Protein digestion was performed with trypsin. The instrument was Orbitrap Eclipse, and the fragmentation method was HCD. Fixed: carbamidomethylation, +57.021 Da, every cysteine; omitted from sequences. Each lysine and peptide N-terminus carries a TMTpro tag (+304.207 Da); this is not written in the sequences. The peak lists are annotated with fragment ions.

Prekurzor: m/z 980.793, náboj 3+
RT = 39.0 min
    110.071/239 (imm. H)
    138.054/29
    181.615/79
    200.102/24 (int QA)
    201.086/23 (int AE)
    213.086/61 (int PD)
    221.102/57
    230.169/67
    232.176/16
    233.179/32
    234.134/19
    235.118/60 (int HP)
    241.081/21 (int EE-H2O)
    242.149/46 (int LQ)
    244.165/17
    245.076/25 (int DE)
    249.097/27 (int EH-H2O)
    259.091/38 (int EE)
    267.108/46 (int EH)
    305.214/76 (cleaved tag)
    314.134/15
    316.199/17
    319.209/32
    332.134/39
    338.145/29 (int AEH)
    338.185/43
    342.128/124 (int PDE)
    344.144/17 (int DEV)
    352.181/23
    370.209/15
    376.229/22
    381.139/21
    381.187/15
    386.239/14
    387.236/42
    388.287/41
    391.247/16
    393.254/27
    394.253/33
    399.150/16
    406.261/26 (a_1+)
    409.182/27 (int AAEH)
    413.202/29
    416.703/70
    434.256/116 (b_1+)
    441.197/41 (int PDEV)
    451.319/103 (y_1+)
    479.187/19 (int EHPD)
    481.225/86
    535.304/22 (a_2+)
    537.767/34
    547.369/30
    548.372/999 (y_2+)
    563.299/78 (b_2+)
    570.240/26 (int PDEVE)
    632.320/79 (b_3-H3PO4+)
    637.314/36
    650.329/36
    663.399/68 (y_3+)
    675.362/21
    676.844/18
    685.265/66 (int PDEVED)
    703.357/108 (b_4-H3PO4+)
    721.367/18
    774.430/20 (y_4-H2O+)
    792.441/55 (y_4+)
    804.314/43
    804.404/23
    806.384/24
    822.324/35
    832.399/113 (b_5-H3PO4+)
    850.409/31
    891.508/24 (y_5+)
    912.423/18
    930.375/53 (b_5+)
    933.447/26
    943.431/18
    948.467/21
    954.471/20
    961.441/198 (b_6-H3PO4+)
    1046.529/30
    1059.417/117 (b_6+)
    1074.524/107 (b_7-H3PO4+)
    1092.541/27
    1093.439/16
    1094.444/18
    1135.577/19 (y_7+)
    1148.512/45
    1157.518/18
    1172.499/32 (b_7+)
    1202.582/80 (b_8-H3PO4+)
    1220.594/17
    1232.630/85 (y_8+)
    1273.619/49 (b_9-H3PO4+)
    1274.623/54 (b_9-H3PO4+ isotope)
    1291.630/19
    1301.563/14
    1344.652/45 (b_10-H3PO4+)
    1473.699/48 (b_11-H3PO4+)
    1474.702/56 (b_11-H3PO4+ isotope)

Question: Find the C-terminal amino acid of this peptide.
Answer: The residue is lysine (K).

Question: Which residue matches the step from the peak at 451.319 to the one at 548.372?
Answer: It works out to 97.053, which fits proline (P) (residue mass 97.053).

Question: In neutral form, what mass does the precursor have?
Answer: Subtract 1.00728 from the m/z and multiply the result by 3: 2939.357 Da.

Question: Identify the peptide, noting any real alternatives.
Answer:
#1 EES(+79.97)AEELQAAEHPDEVEDPK	99%

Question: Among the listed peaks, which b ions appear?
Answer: b1, b2, b5, b6 and b7.

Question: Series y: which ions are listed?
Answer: y1, y2, y3, y4, y5, y7 and y8.

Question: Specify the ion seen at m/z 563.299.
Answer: m/z 563.299 is b_2+: the first 2 residues (EE), charge 1+.